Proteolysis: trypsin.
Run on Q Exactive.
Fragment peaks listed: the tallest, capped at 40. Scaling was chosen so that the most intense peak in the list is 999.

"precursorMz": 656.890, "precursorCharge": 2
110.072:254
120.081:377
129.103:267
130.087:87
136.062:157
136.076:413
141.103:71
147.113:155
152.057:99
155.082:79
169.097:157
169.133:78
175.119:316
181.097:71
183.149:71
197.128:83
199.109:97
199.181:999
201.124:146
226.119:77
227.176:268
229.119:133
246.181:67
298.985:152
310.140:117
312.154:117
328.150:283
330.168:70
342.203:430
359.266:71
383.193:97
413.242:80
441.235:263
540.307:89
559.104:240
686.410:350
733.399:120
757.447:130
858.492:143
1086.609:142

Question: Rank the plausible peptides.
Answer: LIDLTAPTEIVK
ID confidence: very high, 99%
Not ruled out: none close

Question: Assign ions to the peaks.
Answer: 129.103 = y1-H2O, 130.087 = y1-NH3, 147.113 = y1, 199.181 = a2, 227.176 = b2, 246.181 = y2, 310.140 = PTE-H2O internal, 312.154 = DLT-H2O internal, 328.150 = PTE internal, 330.168 = DLT internal, 342.203 = b3, 359.266 = y3, 441.235 = PTEI internal, 540.307 = PTEIV internal, 686.410 = y6, 757.447 = y7, 858.492 = y8, 1086.609 = y10

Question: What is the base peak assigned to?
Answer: The ion a2 accounts for m/z 199.181: the first 2 residues (LI), charge 1+, minus CO.

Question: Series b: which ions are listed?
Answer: b2 and b3.

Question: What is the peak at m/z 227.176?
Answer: The signal at m/z 227.176 is annotated b2: the first 2 residues (LI), charge 1+.